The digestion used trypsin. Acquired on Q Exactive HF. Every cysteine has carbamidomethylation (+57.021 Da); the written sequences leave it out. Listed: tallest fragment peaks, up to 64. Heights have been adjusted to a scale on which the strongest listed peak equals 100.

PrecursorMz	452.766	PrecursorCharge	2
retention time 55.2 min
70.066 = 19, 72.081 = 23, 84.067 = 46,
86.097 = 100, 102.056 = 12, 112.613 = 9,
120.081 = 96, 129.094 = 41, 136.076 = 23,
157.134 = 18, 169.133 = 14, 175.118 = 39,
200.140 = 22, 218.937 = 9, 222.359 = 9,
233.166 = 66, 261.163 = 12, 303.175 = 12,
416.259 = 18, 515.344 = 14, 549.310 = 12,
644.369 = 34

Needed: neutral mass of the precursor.
903.517 Da, obtained as 2 × (m/z − 1.00728).

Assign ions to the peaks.
- 175.118: y1+ +R
- 303.175: y3+ +GA
- 416.259: y4+ +I
- 644.369: y6+ +EV
- 233.166: a2+
- 72.081: imm(V)
- 86.097: imm(L/I)
- 102.056: imm(E)
- 120.081: imm(F)

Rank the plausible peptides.
FIEVIGAR
Conf.: confident

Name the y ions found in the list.
y1, y3, y4 and y6.